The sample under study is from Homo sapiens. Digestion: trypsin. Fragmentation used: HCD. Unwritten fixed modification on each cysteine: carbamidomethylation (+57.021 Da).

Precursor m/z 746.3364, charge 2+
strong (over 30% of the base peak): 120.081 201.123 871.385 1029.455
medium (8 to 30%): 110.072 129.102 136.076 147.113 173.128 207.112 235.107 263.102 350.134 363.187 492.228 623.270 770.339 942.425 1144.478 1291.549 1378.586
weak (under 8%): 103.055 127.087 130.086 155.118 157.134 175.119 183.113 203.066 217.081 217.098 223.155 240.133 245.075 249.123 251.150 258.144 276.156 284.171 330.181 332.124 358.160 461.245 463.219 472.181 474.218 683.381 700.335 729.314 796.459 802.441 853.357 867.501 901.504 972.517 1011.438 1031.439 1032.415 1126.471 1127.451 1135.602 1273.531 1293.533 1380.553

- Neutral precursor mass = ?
  Subtract 1.00728 from the m/z and multiply the result by 2: 1490.658 Da.

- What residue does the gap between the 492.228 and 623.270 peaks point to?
  The two peaks differ by 131.042; this matches methionine (M), residue mass 131.040.

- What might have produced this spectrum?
  LSFDSATFMESEK
Estimated probability: 99%

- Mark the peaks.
  imm. F (120.081), y1-H2O+ (129.102), y1-NH3+ (130.086), y1+ (147.113), a2+ (173.128), b2-H2O+ (183.113), b2+ (201.123), int. DS (203.066), int. SF-CO (207.112), int. ES (217.081), int. SF-H2O (217.098), int. SF (235.107), int. TF (249.123), y2-H2O+ (258.144), int. FD (263.102), y2+ (276.156), b3-H2O+ (330.181), int. SFD-H2O (332.124), int. SFD (350.134), y3+ (363.187), b4+ (463.219), y4-H2O+ (474.218), y4+ (492.228), y5+ (623.270), y6+ (770.339), y7+ (871.385), y8+ (942.425), y9-H2O+ (1011.438), y9+ (1029.455), y10-H2O+ (1126.471), y10-NH3+ (1127.451), y10+ (1144.478), y11-H2O+ (1273.531), y11+ (1291.549), y12+ (1378.586)

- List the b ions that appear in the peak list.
  b2 and b4.

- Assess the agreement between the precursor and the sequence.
  Computed m/z 746.3372, giving -1.1 ppm error.